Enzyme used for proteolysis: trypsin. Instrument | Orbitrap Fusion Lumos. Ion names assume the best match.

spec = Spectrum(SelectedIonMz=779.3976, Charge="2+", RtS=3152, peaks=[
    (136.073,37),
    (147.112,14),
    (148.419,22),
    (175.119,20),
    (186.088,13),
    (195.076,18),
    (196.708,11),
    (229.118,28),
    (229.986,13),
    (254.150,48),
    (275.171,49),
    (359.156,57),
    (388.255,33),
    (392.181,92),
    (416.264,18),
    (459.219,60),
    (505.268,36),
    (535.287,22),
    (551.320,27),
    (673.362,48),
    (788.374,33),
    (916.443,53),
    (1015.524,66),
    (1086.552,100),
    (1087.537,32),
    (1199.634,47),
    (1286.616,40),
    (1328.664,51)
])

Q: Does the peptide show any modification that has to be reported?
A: Negative.

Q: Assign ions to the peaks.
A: y9 (1086.552), y8 (1015.524), b3 (359.156), y7 (916.443), y11 (1328.664), y5 (673.362), y10 (1199.634), y6 (788.374), y1 (175.119), y3 (416.264)

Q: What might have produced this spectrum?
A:
- TQEIAVQDQEIQR, 99%

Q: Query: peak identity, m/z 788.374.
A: At m/z 788.374 the ion is y6, which denotes the last 6 residues (DQEIQR), charge 1+.

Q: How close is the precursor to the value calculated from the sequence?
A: The mass error is +0.8 ppm, as the calculated m/z is 779.3970.

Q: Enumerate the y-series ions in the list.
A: y1, y3, y5, y6, y7, y8, y9, y10 and y11.

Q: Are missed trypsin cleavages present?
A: There are none.